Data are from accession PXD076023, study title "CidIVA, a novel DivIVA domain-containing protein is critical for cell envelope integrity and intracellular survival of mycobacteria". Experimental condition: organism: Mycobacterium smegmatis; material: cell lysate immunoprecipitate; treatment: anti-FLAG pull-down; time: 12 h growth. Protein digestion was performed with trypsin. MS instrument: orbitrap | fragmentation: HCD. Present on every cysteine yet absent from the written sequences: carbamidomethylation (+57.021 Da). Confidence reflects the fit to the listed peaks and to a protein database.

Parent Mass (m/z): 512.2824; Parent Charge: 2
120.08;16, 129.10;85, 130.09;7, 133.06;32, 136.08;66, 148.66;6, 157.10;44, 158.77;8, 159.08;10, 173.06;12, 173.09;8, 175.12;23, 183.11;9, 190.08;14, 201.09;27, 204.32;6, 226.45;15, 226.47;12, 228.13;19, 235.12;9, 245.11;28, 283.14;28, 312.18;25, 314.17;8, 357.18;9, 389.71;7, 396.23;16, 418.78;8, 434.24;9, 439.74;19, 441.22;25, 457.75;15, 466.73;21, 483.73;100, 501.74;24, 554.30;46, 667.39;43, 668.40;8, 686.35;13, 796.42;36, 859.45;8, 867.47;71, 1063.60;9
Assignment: GVAELLEHR
Posterior probability: 0.99
Other contenders: none found
Modified residues: none | Molecular formula: C44H74N14O14 | Calculated monoisotopic mass: 1022.5509 Da | Mass error: -0.6 ppm | Cleavages seen: 7 of 8 | Order not shown by the fragments: G1-V2
Marked peaks:
mz,ion
175.12,y1
312.18,y2
441.22,y3
554.30,y4
667.39,y5
796.42,y6
867.47,y7
434.24,y7^2+
157.10,b2
228.13,b3
357.18,b4
389.71,y6-18^2+
129.10,a2
173.09,int(AE-28)
201.09,int(AE)
314.17,int(AEL)